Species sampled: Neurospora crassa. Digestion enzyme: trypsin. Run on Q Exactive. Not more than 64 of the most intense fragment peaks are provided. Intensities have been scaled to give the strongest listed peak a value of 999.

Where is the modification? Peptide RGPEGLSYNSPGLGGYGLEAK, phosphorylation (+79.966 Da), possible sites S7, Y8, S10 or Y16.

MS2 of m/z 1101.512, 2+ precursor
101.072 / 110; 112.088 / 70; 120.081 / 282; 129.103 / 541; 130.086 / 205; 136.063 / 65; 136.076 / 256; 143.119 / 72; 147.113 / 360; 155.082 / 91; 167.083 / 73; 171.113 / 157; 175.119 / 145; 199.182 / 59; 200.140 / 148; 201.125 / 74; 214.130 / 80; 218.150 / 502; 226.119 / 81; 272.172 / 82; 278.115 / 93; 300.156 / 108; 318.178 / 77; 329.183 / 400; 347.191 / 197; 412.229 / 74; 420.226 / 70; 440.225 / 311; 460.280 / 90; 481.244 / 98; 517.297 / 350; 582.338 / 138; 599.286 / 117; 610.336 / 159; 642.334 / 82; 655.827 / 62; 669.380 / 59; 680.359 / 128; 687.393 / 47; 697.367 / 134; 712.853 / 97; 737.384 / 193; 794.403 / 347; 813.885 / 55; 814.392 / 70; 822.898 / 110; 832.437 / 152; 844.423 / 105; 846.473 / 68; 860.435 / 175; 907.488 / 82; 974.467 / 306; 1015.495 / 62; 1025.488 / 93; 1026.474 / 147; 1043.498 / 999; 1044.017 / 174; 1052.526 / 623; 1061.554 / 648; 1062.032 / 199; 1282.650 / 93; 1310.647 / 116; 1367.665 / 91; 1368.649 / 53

The site turns out to be S10: RGPEGLSYNS[+79.9663]PGLGGYGLEAK. Compatible with b8 at 860.435 and b9 at 974.467: S10. Not compatible: Y8. The site that agrees with b7 at 697.367 and b8 at 860.435 is S10 and not S7. y7 at 737.384, y8 at 794.403 and y11 at 1061.554 will fit S10 but will not fit Y16.

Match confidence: 0.99
Peak annotations: 112.09 immonium R-NH3; 129.10 y1-H2O; 130.09 y1-NH3; 136.08 immonium Y; 143.12 GL-CO internal; 147.11 y1; 155.08 GP internal; 171.11 GL internal; 200.14 y2-H2O; 201.13 y2-NH3; 214.13 b2; 218.15 y2; 278.12 YN internal; 300.16 EGL internal; 329.18 y3-H2O; 347.19 y3; 412.23 a4; 440.23 b4; 460.28 y4; 517.30 y5; 582.34 a6; 599.29 b12-H3PO4²⁺; 610.34 b6; 655.83 b13-H3PO4²⁺; 680.36 y6; 697.37 b7; 712.85 b15-H3PO4²⁺; 737.38 y7; 794.40 y8; 822.90 b17-H3PO4²⁺; 832.44 a8; 860.44 b8; 907.49 y9; 974.47 b9; 1043.50 b10-H3PO4; 1052.53 precursor-H3PO4²⁺; 1061.55 y11; 1310.65 b13-H3PO4; 1367.67 b14-H3PO4